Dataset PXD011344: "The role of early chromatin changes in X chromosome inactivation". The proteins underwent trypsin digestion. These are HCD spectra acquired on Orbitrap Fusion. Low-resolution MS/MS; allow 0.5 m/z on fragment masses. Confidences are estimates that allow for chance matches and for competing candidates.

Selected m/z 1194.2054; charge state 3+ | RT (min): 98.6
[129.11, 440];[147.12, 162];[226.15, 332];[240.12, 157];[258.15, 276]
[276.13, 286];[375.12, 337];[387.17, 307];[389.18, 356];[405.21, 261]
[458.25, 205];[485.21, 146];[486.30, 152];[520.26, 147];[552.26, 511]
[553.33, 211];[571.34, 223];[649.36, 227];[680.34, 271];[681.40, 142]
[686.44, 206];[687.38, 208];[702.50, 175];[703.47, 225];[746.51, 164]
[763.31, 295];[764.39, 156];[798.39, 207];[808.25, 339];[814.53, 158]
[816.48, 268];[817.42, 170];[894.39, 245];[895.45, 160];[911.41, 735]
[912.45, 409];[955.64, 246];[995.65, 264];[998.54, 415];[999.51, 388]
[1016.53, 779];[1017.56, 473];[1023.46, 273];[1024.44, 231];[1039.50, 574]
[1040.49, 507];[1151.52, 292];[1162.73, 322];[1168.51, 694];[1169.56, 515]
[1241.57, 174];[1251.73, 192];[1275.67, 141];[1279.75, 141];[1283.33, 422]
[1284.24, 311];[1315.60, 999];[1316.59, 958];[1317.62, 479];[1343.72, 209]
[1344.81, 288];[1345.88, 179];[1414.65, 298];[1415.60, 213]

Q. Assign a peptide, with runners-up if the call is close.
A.
1) SLKELDQTTPQYMENMEQVFEQCQQFEEK - very high, 99%

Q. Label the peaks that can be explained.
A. {"y1": 147.12, "y2": 276.13, "y3": 405.21, "y4": 552.26, "y5": 680.34, "y6": 808.25, "y7": 911.41, "y8": 1039.50, "y8²⁺": 520.26, "y9": 1168.51, "y10": 1315.60, "y11": 1414.65, "y16²⁺": 1023.46, "y20²⁺": 1283.33, "b4": 458.25, "b5": 571.34, "b6": 686.44, "b7": 814.53, "b9": 1016.53, "b11": 1241.57, "b16²⁺": 955.64, "y1-H2O": 129.11, "y2-H2O": 258.15, "y3-H2O": 387.17, "y7-NH3": 894.39, "y9-NH3": 1151.52, "b9-H2O": 998.54, "y5 isotope": 681.40, "y7-NH3 isotope": 895.45, "y7 isotope": 912.45, "b9 isotope": 1017.56, "y9 isotope": 1169.56, "y10 isotope": 1316.59, "y11 isotope": 1415.60}

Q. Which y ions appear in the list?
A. y1, y2, y3, y4, y5, y6, y7, y8, y9, y10, y11, y16 and y20.

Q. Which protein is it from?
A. Protein kinase C and casein kinase substrate in neurons protein 2 (Pacsin2, Q9WVE8), residues 211 to 239.